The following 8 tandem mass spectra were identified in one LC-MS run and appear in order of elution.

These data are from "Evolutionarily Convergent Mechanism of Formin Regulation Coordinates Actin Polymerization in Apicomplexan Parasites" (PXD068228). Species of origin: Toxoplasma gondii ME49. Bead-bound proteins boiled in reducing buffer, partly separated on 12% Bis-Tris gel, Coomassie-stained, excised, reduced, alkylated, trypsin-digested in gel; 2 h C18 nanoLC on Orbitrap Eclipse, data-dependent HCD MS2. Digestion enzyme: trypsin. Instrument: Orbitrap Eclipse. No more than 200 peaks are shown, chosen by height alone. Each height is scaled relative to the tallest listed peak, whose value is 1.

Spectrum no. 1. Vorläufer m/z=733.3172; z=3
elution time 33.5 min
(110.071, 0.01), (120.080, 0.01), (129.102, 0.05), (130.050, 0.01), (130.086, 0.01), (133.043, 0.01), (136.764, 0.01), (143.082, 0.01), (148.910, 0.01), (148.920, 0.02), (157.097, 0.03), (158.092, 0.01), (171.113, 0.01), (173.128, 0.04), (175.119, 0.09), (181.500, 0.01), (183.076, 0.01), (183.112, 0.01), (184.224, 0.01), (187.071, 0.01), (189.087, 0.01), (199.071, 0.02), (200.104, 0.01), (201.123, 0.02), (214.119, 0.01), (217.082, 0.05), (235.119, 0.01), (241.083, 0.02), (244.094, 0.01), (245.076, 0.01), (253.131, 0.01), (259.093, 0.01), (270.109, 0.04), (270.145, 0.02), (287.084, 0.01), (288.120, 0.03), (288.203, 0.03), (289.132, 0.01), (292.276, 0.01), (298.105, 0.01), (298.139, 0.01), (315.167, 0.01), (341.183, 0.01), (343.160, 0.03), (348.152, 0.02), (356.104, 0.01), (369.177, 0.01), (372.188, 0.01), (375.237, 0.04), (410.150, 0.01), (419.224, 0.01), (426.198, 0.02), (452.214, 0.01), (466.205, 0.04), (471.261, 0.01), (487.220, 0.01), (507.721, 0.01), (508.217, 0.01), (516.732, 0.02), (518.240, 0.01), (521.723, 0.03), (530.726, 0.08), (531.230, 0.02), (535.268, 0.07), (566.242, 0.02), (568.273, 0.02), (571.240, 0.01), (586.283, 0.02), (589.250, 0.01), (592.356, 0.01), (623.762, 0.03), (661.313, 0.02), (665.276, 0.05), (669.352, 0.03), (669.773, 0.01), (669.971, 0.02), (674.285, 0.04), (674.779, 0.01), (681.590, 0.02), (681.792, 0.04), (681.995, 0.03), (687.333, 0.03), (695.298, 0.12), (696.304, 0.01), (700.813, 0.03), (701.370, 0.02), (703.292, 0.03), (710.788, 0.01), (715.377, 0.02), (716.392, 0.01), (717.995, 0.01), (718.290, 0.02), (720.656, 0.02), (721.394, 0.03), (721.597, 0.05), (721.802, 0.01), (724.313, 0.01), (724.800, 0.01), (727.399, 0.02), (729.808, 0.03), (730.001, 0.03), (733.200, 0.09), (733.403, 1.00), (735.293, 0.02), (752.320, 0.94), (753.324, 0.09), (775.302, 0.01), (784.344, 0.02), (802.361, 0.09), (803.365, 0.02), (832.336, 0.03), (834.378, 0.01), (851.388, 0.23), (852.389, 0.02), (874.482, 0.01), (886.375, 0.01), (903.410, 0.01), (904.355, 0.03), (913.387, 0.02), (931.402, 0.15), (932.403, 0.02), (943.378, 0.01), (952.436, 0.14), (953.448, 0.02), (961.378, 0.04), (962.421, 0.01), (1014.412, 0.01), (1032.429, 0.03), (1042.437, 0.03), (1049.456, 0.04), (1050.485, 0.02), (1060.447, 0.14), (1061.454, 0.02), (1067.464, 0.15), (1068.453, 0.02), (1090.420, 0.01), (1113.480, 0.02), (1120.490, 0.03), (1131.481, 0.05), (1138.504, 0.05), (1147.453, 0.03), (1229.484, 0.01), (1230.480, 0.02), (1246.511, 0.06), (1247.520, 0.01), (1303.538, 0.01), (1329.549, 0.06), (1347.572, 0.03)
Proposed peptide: VGGEKDTDEEADTVGC(cam)C(cam)SLR
Chance of being right: 99%
Other candidates: n/a
Explained intensity: 62%
Backbone bonds with an ion: 18 of 19
Observed mass: 2196.930 Da
Marked peaks:
ion	m/z
a2	129.102
imm C(cam)	133.043
b2	157.097
y1-NH3	158.092
internal TV-CO	173.128
y1	175.119
internal TV-H2O	183.112
internal GE	187.071
internal DT-CO	189.087
internal DT-H2O	199.071
internal TV	201.123
b3	214.119
internal DT	217.082
internal EE-H2O	241.083
internal GGE	244.094
internal DE	245.076
internal EE	259.093
internal ADT-H2O	270.109
internal ADT	288.120
y2	288.203
a4	315.167
b4	343.160
y5²⁺	348.152
internal GGEK	372.188
y3	375.237
y7²⁺	426.198
b9²⁺	466.205
b5	471.261
y4-NH3	518.240
b10-H2O²⁺	521.723
b10²⁺	530.726
b10²⁺ 13C	531.230
y4	535.268
b11²⁺	566.242
b6-H2O	568.273
b6	586.283
b12²⁺	623.762
b13-H2O²⁺	665.276
b13²⁺	674.285
b7	687.333
y5	695.298
y5 13C	696.304
y6-NH3	735.293
y6	752.320
y6 13C	753.324
b8-H2O	784.344
b8	802.361
b8 13C	803.365
b16²⁺	832.336
y7	851.388
y7 13C	852.389
a9	903.410
b9-H2O	913.387
b9	931.402
b9 13C	932.403
y8	952.436
y8 13C	953.448
b10-H2O	1042.437
y9-H2O	1049.456
b10	1060.447
b10 13C	1061.454
y9	1067.464
b11-H2O	1113.480
y10-H2O	1120.490
b11	1131.481
y10	1138.504
b12-NH3	1229.484
b12	1246.511
b12 13C	1247.520
b13-H2O	1329.549
b13	1347.572

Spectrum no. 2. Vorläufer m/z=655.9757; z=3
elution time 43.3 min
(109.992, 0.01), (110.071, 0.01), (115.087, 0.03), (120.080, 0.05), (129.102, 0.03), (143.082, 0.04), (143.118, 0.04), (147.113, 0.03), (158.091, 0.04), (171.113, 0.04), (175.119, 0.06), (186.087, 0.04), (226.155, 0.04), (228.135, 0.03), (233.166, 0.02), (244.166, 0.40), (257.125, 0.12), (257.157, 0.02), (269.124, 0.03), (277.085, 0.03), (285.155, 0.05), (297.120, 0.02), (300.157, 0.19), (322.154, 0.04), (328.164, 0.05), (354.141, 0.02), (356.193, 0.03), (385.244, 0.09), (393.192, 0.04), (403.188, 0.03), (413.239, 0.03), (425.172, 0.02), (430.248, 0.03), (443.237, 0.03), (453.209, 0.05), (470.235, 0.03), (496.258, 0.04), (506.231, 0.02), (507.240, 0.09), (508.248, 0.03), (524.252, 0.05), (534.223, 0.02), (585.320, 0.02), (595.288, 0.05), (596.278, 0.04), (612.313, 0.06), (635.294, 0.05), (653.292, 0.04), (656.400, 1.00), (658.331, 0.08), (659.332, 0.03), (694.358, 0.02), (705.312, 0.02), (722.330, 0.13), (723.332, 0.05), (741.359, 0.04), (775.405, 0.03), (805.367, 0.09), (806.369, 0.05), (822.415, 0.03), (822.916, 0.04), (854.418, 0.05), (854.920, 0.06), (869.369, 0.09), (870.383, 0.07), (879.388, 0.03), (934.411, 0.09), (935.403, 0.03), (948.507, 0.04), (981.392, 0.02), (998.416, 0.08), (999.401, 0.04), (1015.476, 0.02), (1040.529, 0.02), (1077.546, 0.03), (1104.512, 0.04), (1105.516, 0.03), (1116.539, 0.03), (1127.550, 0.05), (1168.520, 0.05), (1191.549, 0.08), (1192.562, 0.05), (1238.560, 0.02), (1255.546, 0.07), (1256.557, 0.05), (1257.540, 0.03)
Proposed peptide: AANAGGVAVSGLEM(ox)SQNAM(ox)R
Chance of being right: 99%
Other candidates: n/a
Explained intensity: 43%
Backbone bonds with an ion: 14 of 19
Observed mass: 1964.905 Da
Marked peaks:
ion	m/z
a2	115.087
b2	143.082
y1-NH3	158.091
y1	175.119
internal AGG	186.087
internal GVA	228.135
b3	257.125
internal AGGV	285.155
internal GLE	300.157
y2	322.154
b4	328.164
y3	393.192
b6-NH3	425.172
y4-CH4SO	443.237
y4	507.240
b7-NH3	524.252
b8-NH3	595.288
b8	612.313
y5	635.294
y6-CH4SO	658.331
y6-CH4SO 13C	659.332
b9-NH3	694.358
y6-NH3	705.312
y6	722.330
y6 13C	723.332
y7-CH4SO	805.367
y7-CH4SO 13C	806.369
y7	869.369
y8-CH4SO	934.411
y8-NH3	981.392
y8	998.416
y10-CH4SO	1104.512
y10-CH4SO 13C	1105.516
y10	1168.520
y11-CH4SO	1191.549
y11-CH4SO 13C	1192.562
y11	1255.546
y11 13C	1256.557

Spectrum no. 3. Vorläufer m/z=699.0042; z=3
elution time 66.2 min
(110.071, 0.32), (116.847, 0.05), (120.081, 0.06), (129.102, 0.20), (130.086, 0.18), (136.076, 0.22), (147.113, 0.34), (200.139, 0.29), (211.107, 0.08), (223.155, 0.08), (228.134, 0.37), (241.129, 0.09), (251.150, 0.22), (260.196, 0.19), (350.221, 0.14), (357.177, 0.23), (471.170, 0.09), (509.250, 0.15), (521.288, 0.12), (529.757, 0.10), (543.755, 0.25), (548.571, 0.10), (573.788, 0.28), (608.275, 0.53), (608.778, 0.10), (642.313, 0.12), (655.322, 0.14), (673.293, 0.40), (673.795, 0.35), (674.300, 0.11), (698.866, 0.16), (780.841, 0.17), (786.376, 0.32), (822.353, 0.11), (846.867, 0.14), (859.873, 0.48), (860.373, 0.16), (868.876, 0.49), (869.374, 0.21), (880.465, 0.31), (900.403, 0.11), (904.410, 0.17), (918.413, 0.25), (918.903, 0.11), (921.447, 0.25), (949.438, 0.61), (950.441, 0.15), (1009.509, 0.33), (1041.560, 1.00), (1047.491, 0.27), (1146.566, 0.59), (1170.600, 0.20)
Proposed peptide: TREGNDLYHEMMTTGVIK
Chance of being right: 90%
Other candidates: n/a
Explained intensity: 61%
Backbone bonds with an ion: 8 of 17
Observed mass: 2093.991 Da
Marked peaks:
ion	m/z
imm H	110.071
y1-H2O	129.102
y1-NH3	130.086
imm Y	136.076
y1	147.113
b2-NH3	241.129
y2	260.196
b9²⁺	543.755
y10²⁺	573.788
b10²⁺	608.275
b10²⁺ 13C	608.778
y11²⁺	655.322
b6	673.293
b6 13C	674.300
b13-H2O²⁺	780.841
b7	786.376
b15-H2O²⁺	859.873
b15-H2O²⁺ 13C	860.373
b15²⁺	868.876
b15²⁺ 13C	869.374
y8	880.465
b16²⁺	918.413
a8	921.447
b8	949.438
b8 13C	950.441
y9	1009.509
y10	1146.566

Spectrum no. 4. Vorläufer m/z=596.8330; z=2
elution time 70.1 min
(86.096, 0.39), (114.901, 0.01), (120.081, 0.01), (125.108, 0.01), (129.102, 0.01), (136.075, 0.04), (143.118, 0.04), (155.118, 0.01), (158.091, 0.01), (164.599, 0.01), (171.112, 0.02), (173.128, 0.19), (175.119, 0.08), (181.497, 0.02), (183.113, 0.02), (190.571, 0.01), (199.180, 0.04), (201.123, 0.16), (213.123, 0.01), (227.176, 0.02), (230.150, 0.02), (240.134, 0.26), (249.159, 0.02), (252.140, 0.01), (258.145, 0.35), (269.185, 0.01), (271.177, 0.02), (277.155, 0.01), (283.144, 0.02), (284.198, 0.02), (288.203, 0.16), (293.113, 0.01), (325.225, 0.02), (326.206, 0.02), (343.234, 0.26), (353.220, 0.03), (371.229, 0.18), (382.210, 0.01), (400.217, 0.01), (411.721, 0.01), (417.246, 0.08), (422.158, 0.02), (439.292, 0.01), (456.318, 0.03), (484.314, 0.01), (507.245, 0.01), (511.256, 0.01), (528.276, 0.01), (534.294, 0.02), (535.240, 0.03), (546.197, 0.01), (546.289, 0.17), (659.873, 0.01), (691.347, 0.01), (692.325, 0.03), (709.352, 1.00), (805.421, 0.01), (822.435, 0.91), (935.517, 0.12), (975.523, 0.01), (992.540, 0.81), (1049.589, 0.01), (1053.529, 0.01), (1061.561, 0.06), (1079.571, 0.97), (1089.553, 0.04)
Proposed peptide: ISGLIYEEIR
Chance of being right: 99%
Other candidates: n/a
Explained intensity: 95%
Backbone bonds with an ion: 9 of 9
Observed mass: 1191.651 Da
Marked peaks:
ion	m/z
imm L/I	86.096
imm Y	136.075
internal GL-CO	143.118
y1-NH3	158.091
internal GL	171.112
a2	173.128
y1	175.119
b2-H2O	183.113
internal LI-CO	199.180
b2	201.123
internal LI	227.176
a3	230.150
b3-H2O	240.134
internal IY-CO	249.159
b3	258.145
y2-NH3	271.177
internal IY	277.155
internal GLI	284.198
y2	288.203
internal YE	293.113
a4	343.234
b4-H2O	353.220
b4	371.229
y3-NH3	400.217
y6²⁺	411.721
y3	417.246
internal YEE	422.158
a5	456.318
b5	484.314
y4-H2O	528.276
internal IYEE	535.240
y4	546.289
y5-H2O	691.347
y5-NH3	692.325
y5	709.352
y6	822.435
y7	935.517
y8-NH3	975.523
y8	992.540
y9-H2O	1061.561
y9	1079.571

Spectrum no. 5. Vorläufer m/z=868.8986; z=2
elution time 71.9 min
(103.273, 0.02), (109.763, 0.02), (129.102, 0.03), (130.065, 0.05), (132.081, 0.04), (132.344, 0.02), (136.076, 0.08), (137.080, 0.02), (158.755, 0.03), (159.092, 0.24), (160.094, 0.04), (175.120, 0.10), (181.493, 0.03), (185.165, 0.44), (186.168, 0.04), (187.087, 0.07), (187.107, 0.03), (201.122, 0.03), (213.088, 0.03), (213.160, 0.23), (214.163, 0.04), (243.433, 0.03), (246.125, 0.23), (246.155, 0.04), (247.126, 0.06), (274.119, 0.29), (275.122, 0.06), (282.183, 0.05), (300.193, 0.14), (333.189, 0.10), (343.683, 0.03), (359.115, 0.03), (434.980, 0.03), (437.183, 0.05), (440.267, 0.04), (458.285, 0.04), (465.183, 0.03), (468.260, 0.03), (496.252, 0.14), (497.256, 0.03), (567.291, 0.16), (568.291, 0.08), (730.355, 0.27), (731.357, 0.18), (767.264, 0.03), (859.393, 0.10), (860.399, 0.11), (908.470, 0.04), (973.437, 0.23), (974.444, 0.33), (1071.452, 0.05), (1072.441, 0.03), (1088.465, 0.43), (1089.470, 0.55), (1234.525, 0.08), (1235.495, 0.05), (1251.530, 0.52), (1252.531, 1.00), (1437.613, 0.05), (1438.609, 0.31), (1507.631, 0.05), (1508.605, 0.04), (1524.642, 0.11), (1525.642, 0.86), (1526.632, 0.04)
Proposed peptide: LVSWYDNEYAYSAR
Chance of being right: 99%
Other candidates: n/a
Explained intensity: 60%
Backbone bonds with an ion: 12 of 13
Observed mass: 1735.783 Da
Marked peaks:
ion	m/z
imm Y	136.076
imm W	159.092
imm W 13C	160.094
y1	175.120
a2	185.165
a2 13C	186.168
internal VS	187.107
b2	213.160
b2 13C	214.163
internal SW-CO	246.125
y2	246.155
internal SW-CO 13C	247.126
internal SW	274.119
internal SW 13C	275.122
b3-H2O	282.183
b3	300.193
y3	333.189
internal SWY	437.183
b4-H2O	468.260
y4	496.252
y4 13C	497.256
y5	567.291
y5 13C	568.291
y6	730.355
y6 13C	731.357
y7	859.393
y8	973.437
y9-NH3	1071.452
y9	1088.465
y9 13C	1089.470
y10	1251.530
y11	1437.613
y12-NH3	1507.631
y12	1524.642

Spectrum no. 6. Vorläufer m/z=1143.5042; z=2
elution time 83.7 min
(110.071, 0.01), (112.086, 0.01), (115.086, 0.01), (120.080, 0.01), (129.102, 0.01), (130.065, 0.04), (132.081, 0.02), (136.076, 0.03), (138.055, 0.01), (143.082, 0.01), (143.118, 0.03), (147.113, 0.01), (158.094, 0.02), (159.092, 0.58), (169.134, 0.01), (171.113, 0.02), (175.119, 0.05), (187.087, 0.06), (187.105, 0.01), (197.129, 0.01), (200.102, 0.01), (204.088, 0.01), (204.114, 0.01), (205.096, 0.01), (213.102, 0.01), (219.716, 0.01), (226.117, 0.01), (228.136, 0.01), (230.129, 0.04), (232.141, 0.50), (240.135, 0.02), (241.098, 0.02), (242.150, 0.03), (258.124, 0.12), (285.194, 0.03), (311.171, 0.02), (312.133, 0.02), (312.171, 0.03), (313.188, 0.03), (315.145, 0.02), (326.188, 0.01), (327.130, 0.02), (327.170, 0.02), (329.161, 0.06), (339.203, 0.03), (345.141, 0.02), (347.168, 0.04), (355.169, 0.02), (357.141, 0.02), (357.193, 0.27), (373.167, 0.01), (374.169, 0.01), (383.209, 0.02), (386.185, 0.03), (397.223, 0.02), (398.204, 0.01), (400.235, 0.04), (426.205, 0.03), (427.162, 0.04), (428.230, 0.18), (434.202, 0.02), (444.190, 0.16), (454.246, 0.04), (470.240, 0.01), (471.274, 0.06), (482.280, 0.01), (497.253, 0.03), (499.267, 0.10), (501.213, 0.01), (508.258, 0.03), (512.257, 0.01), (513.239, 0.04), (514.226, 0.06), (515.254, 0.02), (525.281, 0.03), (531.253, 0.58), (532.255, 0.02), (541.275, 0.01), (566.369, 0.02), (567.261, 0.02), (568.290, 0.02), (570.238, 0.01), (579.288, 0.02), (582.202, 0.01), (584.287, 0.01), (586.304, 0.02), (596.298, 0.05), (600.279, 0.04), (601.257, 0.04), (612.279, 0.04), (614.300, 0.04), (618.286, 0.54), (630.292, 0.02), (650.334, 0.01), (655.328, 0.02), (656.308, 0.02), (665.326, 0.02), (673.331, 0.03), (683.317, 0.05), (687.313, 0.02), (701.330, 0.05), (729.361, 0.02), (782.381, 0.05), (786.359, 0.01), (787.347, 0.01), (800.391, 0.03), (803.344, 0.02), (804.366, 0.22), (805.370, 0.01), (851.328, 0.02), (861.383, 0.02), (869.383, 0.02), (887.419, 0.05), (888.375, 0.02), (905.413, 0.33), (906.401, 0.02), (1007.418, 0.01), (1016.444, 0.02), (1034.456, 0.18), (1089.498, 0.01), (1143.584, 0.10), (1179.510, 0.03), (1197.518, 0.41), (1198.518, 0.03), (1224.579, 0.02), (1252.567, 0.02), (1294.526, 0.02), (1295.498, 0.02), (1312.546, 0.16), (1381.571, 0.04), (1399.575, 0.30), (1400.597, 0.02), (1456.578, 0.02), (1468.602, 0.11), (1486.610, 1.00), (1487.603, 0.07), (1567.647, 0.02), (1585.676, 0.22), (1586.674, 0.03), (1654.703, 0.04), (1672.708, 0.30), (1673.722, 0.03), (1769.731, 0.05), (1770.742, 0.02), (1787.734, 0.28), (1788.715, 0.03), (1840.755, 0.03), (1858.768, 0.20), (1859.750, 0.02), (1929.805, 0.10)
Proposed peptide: GIWAADSVSSDYETWSPSDGR
Chance of being right: 99%
Other candidates: n/a
Explained intensity: 83%
Backbone bonds with an ion: 19 of 20
Observed mass: 2284.994 Da
Marked peaks:
ion	m/z
imm R-NH3	112.086
internal AA-CO	115.086
imm Y	136.076
internal AA	143.082
a2	143.118
y1-NH3	158.094
imm W	159.092
b2	171.113
y1	175.119
internal WA-CO	230.129
y2	232.141
internal WA	258.124
y3-H2O	329.161
internal AADS	345.141
y3	347.168
internal PSDG	357.141
b3	357.193
a4	400.235
b4	428.230
y4	434.202
internal WAAD	444.190
a5	471.274
b5	499.267
y5-H2O	513.239
y5-NH3	514.226
y5	531.253
y5 13C	532.255
a6	586.304
y6-H2O	600.279
y6-NH3	601.257
b6	614.300
y6	618.286
a7	673.331
b7-H2O	683.317
b7	701.330
b8-H2O	782.381
y7-H2O	786.359
y7-NH3	787.347
b8	800.391
y7	804.366
y7 13C	805.370
b9	887.419
y8	905.413
y9-H2O	1016.444
y9	1034.456
b11	1089.498
y10-H2O	1179.510
y10	1197.518
y10 13C	1198.518
y11-H2O	1294.526
y11	1312.546
y12	1399.575
y13-H2O	1468.602
y13	1486.610
y13 13C	1487.603
y14	1585.676
y14 13C	1586.674
y15-H2O	1654.703
y15	1672.708
y15 13C	1673.722
y16-H2O	1769.731
y16-H2O 13C	1770.742
y16	1787.734
y17-H2O	1840.755
y17	1858.768
y18	1929.805

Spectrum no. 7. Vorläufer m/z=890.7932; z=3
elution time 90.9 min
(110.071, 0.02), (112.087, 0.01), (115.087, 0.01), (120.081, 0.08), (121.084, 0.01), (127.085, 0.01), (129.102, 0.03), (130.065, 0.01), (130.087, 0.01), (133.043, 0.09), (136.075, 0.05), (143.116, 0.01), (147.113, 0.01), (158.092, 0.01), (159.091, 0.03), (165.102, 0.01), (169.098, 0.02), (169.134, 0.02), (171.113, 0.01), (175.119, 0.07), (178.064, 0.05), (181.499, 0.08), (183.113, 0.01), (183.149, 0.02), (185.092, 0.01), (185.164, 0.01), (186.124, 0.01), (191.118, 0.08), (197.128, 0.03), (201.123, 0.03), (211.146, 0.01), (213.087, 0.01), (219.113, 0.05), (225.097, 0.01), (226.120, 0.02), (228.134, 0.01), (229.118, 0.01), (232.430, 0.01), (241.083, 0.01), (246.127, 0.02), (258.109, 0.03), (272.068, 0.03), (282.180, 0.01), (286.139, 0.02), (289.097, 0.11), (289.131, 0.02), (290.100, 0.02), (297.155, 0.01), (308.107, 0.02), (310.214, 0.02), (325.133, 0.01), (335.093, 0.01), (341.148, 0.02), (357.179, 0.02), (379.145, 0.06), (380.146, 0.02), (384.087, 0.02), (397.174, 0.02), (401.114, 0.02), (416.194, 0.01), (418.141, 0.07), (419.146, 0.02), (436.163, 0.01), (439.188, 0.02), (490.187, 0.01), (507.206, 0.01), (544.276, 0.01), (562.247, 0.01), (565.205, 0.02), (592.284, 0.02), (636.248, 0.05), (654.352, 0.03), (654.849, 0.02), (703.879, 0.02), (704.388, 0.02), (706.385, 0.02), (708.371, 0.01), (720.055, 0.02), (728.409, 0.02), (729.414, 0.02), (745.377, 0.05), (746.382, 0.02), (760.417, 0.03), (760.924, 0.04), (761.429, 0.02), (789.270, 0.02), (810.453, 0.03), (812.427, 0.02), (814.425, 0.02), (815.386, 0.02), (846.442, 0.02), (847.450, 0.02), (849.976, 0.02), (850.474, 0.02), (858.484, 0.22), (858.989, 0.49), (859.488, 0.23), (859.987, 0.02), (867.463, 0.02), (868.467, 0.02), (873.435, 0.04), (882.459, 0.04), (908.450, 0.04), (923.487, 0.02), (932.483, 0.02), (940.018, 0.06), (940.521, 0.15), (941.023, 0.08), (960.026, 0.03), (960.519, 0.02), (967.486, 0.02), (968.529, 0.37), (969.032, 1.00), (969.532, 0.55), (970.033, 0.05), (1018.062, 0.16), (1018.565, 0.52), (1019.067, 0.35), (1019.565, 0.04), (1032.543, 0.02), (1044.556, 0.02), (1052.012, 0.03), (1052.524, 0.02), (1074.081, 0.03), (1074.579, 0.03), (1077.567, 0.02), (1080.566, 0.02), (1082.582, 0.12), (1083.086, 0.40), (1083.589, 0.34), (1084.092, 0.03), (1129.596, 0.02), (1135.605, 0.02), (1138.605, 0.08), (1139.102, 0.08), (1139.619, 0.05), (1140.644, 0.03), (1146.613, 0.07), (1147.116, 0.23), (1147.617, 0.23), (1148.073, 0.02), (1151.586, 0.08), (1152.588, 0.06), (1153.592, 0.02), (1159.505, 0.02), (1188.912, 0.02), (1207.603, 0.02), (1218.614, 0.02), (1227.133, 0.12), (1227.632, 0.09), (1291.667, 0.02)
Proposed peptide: AFC(cam)QEVGYPVLVRPSYVLSGAAMR
Chance of being right: 99%
Other candidates: n/a
Explained intensity: 25%
Backbone bonds with an ion: 13 of 23
Observed mass: 2669.358 Da
Marked peaks:
ion	m/z
imm R-NH3	112.087
imm F	120.081
imm F 13C	121.084
imm C(cam)	133.043
imm Y	136.075
y1-NH3	158.092
y1	175.119
a2	191.118
b2	219.113
internal EVG	286.139
y2-NH3	289.131
internal PVL	310.214
internal QEV	357.179
b3	379.145
b3 13C	380.146
internal C(cam)QE	418.141
internal C(cam)QE 13C	419.146
internal FC(cam)Q	436.163
b4	507.206
internal FC(cam)QE	565.205
y6	592.284
b5	636.248
y12²⁺	654.352
y12²⁺ 13C	654.849
y13²⁺	703.879
y14²⁺	760.417
y14²⁺ 13C	760.924
y14²⁺ 13C2	761.429
y16-NH3²⁺	849.976
y16-NH3²⁺ 13C	850.474
y16²⁺	858.484
y17²⁺	940.018
y18-NH3²⁺	960.026
y18²⁺	968.529
y19²⁺	1018.062
y20-NH3²⁺	1074.081
y20-NH3²⁺ 13C	1074.579
y20²⁺	1082.582
y21²⁺	1146.613
y11	1151.586
y11 13C	1152.588
y11 13C2	1153.592

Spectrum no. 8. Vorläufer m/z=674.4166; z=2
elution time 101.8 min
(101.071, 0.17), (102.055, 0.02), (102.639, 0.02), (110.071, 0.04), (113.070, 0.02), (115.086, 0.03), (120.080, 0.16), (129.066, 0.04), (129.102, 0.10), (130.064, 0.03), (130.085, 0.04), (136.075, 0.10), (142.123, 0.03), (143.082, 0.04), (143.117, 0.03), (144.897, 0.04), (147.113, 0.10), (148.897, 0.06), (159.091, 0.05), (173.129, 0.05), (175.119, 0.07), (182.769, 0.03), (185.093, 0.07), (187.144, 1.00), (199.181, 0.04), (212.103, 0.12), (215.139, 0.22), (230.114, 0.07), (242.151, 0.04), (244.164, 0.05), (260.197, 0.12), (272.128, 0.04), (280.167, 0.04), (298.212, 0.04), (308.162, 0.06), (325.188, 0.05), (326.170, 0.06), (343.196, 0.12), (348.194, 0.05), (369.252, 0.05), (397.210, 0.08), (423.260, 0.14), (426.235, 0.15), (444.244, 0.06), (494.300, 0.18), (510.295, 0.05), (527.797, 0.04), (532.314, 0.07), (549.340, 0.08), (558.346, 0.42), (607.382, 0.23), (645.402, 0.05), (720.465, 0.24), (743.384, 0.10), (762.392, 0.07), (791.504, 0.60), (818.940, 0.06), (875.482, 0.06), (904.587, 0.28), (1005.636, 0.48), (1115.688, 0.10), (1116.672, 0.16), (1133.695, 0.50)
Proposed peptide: TIQTIALLAYLK
Chance of being right: 99%
Other candidates: n/a
Explained intensity: 78%
Backbone bonds with an ion: 10 of 11
Observed mass: 1346.819 Da
Marked peaks:
ion	m/z
imm Q	101.071
y1-H2O	129.102
y1-NH3	130.085
imm Y	136.075
y1	147.113
a2	187.144
internal QT-H2O	212.103
b2	215.139
internal QT	230.114
internal IQ	242.151
y2	260.197
internal IAL	298.212
b3-H2O	325.188
b3-NH3	326.170
b3	343.196
internal LAY	348.194
internal ALLA	369.252
y3	423.260
b4-H2O	426.235
b4	444.244
y4	494.300
y10-H2O²⁺	558.346
y5	607.382
y6	720.465
y7	791.504
y8	904.587
y9	1005.636
y10-H2O	1115.688
y10-NH3	1116.672
y10	1133.695